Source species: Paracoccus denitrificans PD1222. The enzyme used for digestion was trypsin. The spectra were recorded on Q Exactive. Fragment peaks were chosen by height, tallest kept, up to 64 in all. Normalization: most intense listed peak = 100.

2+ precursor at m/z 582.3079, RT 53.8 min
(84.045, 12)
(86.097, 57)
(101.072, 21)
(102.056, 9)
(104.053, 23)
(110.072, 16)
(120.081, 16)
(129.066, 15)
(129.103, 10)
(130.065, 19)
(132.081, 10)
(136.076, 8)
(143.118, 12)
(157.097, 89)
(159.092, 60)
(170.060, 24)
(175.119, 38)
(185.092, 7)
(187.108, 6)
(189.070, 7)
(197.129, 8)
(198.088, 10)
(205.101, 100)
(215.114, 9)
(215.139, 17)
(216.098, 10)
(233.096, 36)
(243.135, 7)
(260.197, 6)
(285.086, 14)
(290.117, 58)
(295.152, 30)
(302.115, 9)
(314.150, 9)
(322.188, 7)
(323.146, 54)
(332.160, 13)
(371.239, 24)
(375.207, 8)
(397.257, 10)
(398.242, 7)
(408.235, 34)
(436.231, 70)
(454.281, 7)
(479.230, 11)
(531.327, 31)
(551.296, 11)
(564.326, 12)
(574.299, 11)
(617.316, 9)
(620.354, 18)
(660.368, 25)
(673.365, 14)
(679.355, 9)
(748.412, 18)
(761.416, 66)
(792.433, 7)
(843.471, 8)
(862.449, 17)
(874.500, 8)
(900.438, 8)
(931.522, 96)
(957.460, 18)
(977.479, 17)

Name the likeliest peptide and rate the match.
TMGLTEGSVLR 99%

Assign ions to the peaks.
* 205.10 = a2
* 931.52 = y9
* 761.42 = y7
* 290.12 = b3
* 86.10 = imm. L/I
* 175.12 = y1
* 233.10 = b2
* 531.33 = y5
* 660.37 = y6
* 104.05 = imm. M
* 84.05 = imm. E-18
* 102.06 = imm. E
* 874.50 = y8

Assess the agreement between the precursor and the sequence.
Calculation gives m/z 582.3081, hence an error of -0.3 ppm.